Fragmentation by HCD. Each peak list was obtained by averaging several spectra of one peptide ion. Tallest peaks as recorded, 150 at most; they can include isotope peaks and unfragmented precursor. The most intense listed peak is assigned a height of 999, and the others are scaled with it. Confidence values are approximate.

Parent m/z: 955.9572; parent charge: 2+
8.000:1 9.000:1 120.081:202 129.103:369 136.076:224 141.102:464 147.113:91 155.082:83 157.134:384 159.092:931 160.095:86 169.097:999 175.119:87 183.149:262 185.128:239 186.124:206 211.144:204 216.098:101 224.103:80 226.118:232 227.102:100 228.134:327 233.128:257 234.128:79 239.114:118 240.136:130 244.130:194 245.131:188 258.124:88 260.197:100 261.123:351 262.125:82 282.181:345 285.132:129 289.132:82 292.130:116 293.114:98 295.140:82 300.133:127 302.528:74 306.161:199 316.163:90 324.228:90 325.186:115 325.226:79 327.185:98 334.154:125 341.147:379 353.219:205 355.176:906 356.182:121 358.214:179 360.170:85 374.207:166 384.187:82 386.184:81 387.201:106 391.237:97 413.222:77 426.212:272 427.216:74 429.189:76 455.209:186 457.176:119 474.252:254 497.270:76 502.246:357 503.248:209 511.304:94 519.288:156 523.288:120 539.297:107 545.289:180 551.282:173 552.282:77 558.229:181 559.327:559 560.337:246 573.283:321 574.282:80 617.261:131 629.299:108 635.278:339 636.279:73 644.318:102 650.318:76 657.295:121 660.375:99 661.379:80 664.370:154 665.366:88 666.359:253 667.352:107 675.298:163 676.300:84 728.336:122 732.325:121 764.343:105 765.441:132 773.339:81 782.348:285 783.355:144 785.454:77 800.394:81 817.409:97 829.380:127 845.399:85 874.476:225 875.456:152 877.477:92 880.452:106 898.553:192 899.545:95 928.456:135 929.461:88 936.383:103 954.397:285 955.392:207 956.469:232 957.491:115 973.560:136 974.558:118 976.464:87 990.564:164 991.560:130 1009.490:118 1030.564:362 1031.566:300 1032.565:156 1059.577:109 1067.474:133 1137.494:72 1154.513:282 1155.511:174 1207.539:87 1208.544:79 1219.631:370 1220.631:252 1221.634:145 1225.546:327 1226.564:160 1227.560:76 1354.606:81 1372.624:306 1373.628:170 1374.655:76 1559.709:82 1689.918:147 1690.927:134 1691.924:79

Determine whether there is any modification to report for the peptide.
None to report.

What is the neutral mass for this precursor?
The value is 1909.900 Da, the product of (m/z − 1.00728) and 2.

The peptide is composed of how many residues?
17 residues in total.

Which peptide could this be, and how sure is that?
1. ALPAWFASLGDFHTSQY [0.99]

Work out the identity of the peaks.
y5 (635.278), y6 (782.348), y9 (1067.474), y10 (1154.513), y11 (1225.546), y12 (1372.624), b2 (185.128), b3 (282.181), b4 (353.219), b5 (539.297), y2-H2O (292.130), y2-NH3 (293.114), y5-H2O (617.261), y6-H2O (764.343), y8-H2O (936.383), y10-NH3 (1137.494), y11-H2O (1207.539), y12-H2O (1354.606), a2 (157.134), a4 (325.226), a5 (511.304), internal-PAW (355.176), internal-FHT (386.184), internal-GDFH (457.176), internal-PAWF (502.246), internal-PAWFA (573.283), Imm-F (120.081), Imm-Y (136.076), Imm-W (159.092), Imm-W isotope (160.095), internal-PAW isotope (356.182), internal-PAWF isotope (503.248), internal-PAWFA isotope (574.282), y5 isotope (636.279), y6 isotope (783.355), y10 isotope (1155.511), y11-H2O isotope (1208.544), y11 isotope (1226.564), y11 2nd isotope (1227.560), y12 isotope (1373.628)

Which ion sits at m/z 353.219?
That's b4 at m/z 353.219, in other words the first 4 residues (ALPA), charge 1+.

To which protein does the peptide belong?
Protein AmpE (ampE, P0AE14), residues 217 to 233.